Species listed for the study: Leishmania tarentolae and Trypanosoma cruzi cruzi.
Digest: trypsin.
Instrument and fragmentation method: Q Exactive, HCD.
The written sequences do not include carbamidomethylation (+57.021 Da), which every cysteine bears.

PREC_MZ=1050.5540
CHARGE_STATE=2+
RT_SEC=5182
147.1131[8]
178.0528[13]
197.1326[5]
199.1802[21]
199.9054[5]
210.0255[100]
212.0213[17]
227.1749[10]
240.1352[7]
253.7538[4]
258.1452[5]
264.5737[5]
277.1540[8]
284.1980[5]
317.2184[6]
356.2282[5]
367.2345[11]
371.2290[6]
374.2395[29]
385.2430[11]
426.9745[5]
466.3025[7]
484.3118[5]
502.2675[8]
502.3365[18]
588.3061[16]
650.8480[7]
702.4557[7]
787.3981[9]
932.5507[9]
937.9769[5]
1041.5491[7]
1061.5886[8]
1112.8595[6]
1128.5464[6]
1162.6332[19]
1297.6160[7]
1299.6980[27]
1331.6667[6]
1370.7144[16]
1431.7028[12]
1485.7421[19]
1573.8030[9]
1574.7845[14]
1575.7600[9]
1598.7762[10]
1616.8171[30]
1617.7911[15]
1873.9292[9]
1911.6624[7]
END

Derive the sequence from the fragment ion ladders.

The 2+ precursor at m/z 1050.5540 corresponds to a neutral mass of 2099.093 Da.

y ions, from the C-terminus, starting at water plus a proton (19.018):
y1 147.1131: +128.0953 = K
y3 317.2184: +170.1053 = a gap (could be A + V, or G + L/I, in either order)
y4 374.2395: +57.0211 = G
y5 502.3365: +128.0970 = K
y7 702.4557: +200.1192 = a gap (could be L/I + S, or T + V, in either order)
y9 932.5507: +230.0950 = a gap (could be E + T, or M + V, in either order)
y10 1061.5886: +129.0379 = E
y11 1162.6332: +101.0446 = T
y12 1299.6980: +137.0648 = H
y14 1485.7421: +186.0441 = a gap (could be A + D, or E + G, in either order)
y ion 1873.9292: +388.1871 = a gap, left open
From the last y ion up to MH+: 226.17 = tentatively L/I + L/I

b series read N-terminus first; origin at a proton (1.007):
b2 227.1749: +226.1676 = tentatively L/I + L/I
b3 284.1980: +57.0231 = G
b4 385.2430: +101.0450 = T
b5 484.3118: +99.0688 = V
b ion 1297.6160: +813.3042 = a gap, left open
b ion 1598.7762: +301.1602 = a gap, left open

The complement of y 1485.7421 lies 131.05 from b 484.3118: M
The complement of y 932.5507 lies 129.06 from b 1297.6160: E
The complement of y 702.4557 lies 101.04 from b 1297.6160: T

The steps fix [226.1676]GTVM[186.0441]HTEET[200.1192]KG[170.1053]K, where a mass stands for residues that they leave open.

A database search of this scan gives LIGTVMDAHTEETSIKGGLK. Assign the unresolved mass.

LI accounts for the 226.1676 gap (calc. 226.168).
DA accounts for the 186.0441 gap (calc. 186.064).
SI accounts for the 200.1192 gap (calc. 200.116).
GL accounts for the 170.1053 gap (calc. 170.106).
The whole peptide comes to 2099.093 Da, against 2099.093 measured.

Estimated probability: 99%
Peak annotations: 147.1131 (y1), 199.1802 (a2), 227.1749 (b2), 240.1352 (GTV-H2O internal), 258.1452 (GTV internal), 284.1980 (b3), 317.2184 (y3), 356.2282 (y4-H2O), 367.2345 (b4-H2O), 371.2290 (IGTV internal), 374.2395 (y4), 385.2430 (b4), 466.3025 (b5-H2O), 484.3118 (b5), 502.3365 (y5), 702.4557 (y7), 932.5507 (y9), 1041.5491 (precursor-H2O++), 1061.5886 (y10), 1162.6332 (y11), 1297.6160 (b12), 1299.6980 (y12), 1370.7144 (y13), 1485.7421 (y14), 1598.7762 (b15), 1616.8171 (y15), 1873.9292 (y18)